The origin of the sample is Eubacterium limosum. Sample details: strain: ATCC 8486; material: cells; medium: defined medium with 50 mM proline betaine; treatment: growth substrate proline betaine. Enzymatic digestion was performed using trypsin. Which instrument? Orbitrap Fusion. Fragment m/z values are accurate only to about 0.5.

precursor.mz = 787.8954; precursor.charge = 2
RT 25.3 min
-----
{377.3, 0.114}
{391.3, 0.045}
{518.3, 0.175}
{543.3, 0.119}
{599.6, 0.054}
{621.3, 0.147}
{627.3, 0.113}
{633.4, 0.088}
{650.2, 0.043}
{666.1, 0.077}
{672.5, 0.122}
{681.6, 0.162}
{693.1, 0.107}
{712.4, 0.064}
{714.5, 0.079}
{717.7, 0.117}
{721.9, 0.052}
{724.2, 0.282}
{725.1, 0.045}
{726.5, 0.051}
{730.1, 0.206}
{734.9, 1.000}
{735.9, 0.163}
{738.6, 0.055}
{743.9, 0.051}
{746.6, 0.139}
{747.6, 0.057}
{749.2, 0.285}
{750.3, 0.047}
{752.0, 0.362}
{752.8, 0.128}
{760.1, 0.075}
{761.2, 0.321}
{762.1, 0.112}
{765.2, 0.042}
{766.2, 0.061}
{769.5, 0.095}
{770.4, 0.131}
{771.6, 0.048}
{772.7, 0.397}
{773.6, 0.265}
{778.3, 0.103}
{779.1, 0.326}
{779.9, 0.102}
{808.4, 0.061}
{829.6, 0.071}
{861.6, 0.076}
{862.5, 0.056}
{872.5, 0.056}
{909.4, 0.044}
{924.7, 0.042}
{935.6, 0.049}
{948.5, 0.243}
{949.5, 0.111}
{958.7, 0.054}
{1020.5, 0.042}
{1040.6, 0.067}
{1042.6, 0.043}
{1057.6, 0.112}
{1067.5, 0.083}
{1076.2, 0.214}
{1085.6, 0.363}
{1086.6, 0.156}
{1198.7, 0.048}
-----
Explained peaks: 1085.6 = y9; 779.1 = precursor-H2O^2; 948.5 = y8; 518.3 = y4; 681.6 = y11^2; 1086.6 = y9 13C; 746.6 = y6; 672.5 = y11-H2O^2; 543.3 = y9^2; 377.3 = b3; 627.3 = b5; 1057.6 = b9; 949.5 = y8 13C; 633.4 = y5; 714.5 = b6; 861.6 = y7; 1040.6 = b9-NH3; 747.6 = y6 13C; 1198.7 = y10
Sequence: VNYLHSDIDTIER - 0.99
Mods: none
Elemental formula: C68H107N19O24
Mass error: +1.7 ppm
Matched intensity: 31%
Cleavages seen: 8 of 12
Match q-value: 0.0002
Protein: UvrABC system protein B (uvrB, A0ABT5UUB4)
Precursor neutral mass: 1573.776 Da
Order not fixed by the main ion series: V1-N2, T10-R13